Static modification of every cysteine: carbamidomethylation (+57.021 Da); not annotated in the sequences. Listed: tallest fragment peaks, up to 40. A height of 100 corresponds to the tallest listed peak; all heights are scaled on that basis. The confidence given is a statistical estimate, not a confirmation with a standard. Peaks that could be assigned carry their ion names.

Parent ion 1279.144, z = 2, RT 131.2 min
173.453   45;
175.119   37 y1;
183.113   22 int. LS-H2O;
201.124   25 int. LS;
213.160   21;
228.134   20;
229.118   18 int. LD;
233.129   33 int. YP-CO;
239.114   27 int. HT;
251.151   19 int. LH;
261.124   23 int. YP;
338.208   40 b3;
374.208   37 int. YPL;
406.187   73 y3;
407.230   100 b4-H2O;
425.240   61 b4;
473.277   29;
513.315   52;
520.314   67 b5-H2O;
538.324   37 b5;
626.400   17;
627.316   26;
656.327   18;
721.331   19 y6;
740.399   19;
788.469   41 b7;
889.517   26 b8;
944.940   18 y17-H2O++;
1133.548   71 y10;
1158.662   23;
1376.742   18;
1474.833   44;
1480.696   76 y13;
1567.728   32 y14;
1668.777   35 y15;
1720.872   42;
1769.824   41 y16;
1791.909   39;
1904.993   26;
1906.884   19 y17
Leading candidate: [Gln->pyro-Glu]-QILSLLHTTSPSYPLMASLDCAR [very high, 99%]
Mods: cyclisation to pyroglutamate on the N-terminus
Formula: C112H181N29O35S2
Calculated monoisotopic mass: 2556.2716 Da
Matched intensity: 70%
Source protein: arginase (cad, D5RE99)
Observed mass: 2556.273 Da
Order not shown by the fragments: Q1-L3, P11-Y13, P14-A17, S18-D20, C21-A22

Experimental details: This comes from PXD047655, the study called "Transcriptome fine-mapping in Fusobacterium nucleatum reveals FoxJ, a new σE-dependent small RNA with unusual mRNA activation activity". Sample organism: Fusobacterium nucleatum subsp. nucleatum ATCC 23726. Experimental condition: strain: ATCC 23726; material: cells; genome: NZ_CP028109.1. For digestion, trypsin was used. Instrument: Orbitrap Fusion (fragmentation by HCD).